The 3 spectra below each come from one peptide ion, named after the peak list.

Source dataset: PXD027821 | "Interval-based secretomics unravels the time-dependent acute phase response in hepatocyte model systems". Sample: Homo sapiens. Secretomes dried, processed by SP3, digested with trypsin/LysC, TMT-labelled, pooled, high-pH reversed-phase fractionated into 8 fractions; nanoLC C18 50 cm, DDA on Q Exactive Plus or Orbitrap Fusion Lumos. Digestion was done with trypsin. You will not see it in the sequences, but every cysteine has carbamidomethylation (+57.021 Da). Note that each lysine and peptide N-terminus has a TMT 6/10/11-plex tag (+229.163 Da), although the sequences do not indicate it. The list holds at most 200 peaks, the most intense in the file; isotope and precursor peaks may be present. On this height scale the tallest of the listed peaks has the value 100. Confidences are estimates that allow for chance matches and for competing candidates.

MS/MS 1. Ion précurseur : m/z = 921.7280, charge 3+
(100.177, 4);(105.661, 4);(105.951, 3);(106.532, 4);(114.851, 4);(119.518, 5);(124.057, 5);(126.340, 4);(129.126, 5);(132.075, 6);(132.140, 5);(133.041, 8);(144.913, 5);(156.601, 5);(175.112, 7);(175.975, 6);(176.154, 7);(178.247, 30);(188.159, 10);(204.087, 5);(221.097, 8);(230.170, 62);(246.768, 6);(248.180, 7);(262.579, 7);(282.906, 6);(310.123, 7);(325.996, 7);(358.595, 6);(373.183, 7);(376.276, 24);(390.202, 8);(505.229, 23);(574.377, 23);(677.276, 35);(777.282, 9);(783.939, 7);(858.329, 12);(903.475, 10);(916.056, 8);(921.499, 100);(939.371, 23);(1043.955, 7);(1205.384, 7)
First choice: CDGDFDCEDRTDEANCPTK (90%)
Chemical formula: C104[13C]8H173N29[15N]2O44S3
Fragment annotation:
* 129.126 = reporter
* 133.041 = imm. C(cam)
* 230.170 = whole tag
* 373.183 = int DRT
* 376.276 = y1
* 390.202 = b1
* 505.229 = b2
* 574.377 = y3
* 677.276 = b4
* 858.329 = b12++
* 916.056 = p-NH3+++
* 939.371 = b6
* 1043.955 = y15++

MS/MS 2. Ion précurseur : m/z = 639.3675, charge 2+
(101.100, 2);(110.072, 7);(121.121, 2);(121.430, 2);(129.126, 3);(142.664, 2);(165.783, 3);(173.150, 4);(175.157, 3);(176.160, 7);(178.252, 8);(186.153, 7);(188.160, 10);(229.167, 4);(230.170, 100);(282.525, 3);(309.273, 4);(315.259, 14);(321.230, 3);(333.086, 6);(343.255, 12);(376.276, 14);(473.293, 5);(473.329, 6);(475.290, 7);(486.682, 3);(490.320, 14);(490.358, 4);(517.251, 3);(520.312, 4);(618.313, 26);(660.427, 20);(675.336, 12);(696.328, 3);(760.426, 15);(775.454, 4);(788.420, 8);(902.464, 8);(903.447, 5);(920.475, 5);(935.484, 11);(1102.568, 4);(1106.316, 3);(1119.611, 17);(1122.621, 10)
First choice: LCDGINK (99%)
Chemical formula: C49[13C]8H98N12[15N]2O16S
Fragment annotation:
* 129.126 = reporter
* 230.170 = whole tag
* 315.259 = a1
* 333.086 = int CDG
* 343.255 = b1
* 376.276 = y1
* 473.293 = y2-NH3
* 475.290 = a2
* 490.320 = y2
* 618.313 = b3
* 660.427 = y4
* 675.336 = b4
* 760.426 = a5
* 775.454 = y5
* 788.420 = b5
* 902.464 = b6
* 935.484 = y6

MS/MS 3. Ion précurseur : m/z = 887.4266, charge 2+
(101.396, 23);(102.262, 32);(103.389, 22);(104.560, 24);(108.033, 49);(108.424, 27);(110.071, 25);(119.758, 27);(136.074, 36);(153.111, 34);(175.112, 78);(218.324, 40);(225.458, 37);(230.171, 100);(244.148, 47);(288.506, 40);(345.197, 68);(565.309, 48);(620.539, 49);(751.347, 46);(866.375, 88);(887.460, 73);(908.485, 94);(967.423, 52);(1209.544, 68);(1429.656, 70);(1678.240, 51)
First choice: DYQDDTLELYNR (90%)
Chemical formula: C74[13C]4H117N18[15N]O28
Fragment annotation:
* 136.074 = imm. Y
* 230.171 = whole tag
* 345.197 = b1
* 565.309 = y4
* 751.347 = b4
* 866.375 = b5
* 908.485 = y7
* 967.423 = b6
* 1209.544 = b8
* 1429.656 = y11